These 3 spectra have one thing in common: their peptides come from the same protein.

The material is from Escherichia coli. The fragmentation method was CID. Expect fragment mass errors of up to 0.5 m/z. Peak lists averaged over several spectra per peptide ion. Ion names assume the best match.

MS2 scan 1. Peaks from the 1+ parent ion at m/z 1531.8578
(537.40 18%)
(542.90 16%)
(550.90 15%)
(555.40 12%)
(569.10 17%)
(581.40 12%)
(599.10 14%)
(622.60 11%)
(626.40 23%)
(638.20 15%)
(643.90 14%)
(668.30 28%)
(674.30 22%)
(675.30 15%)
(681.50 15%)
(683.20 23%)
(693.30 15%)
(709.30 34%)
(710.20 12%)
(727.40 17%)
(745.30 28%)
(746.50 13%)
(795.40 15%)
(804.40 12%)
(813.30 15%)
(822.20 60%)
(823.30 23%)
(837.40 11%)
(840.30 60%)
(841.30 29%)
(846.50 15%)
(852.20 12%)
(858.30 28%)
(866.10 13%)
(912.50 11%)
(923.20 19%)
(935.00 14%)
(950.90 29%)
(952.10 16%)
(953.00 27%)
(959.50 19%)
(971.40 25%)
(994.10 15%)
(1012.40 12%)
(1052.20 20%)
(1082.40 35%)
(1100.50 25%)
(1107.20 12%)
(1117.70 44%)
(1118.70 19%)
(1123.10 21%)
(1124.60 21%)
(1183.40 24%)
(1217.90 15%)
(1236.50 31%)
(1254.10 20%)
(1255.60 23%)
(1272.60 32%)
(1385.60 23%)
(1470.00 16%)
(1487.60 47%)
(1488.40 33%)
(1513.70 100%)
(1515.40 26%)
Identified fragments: {"674.30": "y6", "745.30": "y7 +A", "959.50": "y9 +LT", "1117.70": "y11 +SA", "858.30": "b9", "971.40": "b10 +L", "1100.50": "b11 +E", "1272.60": "b13 +TA", "1385.60": "b14 +L", "727.40": "y7-H2O", "668.30": "b7-H2O", "840.30": "b9-H2O", "1082.40": "b11-H2O", "1183.40": "b12-H2O", "1513.70": "p-H2O", "841.30": "b9-H2O iso1", "1118.70": "y11 iso1"}
Putative peptide: TAIESALTALETALK
Estimated confidence: firm

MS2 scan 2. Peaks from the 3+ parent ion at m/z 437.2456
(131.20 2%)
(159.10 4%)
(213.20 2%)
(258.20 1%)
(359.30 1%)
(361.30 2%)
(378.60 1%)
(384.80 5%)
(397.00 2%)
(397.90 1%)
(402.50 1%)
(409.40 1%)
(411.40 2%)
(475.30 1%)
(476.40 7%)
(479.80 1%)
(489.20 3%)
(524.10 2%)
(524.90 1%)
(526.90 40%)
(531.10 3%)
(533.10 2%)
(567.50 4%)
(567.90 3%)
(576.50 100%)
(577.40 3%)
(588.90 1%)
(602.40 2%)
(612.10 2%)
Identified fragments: {"489.20": "y4", "476.40": "y8^2", "526.90": "y9^2 +T", "576.50": "y10^2 +V", "384.80": "y10^3", "612.10": "y11^2 +A", "159.10": "b2 +SA", "567.50": "y10-H2O^2"}
Putative peptide: SAVTIHVLQGER
Estimated confidence: firm

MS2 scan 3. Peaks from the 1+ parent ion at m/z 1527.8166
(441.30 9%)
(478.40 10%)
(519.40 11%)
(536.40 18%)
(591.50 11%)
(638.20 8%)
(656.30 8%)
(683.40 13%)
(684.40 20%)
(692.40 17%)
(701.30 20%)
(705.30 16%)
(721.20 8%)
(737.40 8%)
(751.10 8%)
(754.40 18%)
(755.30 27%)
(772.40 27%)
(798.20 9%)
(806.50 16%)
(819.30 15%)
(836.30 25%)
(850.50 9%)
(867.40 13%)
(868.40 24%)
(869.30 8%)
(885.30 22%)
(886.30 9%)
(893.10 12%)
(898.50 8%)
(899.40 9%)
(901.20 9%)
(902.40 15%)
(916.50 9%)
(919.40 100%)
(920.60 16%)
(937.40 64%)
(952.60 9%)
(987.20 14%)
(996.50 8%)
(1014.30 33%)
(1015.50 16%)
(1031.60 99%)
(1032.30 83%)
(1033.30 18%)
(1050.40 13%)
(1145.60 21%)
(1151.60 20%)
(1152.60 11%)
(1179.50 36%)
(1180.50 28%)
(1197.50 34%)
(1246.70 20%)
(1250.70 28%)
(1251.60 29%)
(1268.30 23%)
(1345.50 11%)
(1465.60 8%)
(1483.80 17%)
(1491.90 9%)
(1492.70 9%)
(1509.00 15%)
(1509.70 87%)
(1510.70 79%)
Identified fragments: {"478.40": "y4", "591.50": "y5 +L", "692.40": "y6 +T", "806.50": "y7 +N", "1031.60": "y9 +PQ", "1145.60": "y10 +N", "1246.70": "y11 +T", "836.30": "b8", "937.40": "b9 +T", "1050.40": "b10 +L", "1197.50": "b11 +F", "916.50": "y8-H2O", "919.40": "b9-H2O", "1032.30": "b10-H2O", "1179.50": "b11-H2O", "1250.70": "b12-H2O", "1509.70": "p-H2O", "920.60": "b9-H2O iso1", "1033.30": "b10-H2O iso1", "1180.50": "b11-H2O iso1"}
Putative peptide: Q[-17.0265]AVTNPQNTLFAIK
Estimated confidence: firm

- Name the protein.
  Chaperone protein DnaK (dnaK, P0A6Y8).

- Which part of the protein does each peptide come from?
  QAVTNPQNTLFAIK (57-70), SAVTIHVLQGER (434-445), TAIESALTALETALK (563-577).

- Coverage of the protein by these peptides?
  41 of the 638 residues, or 6%.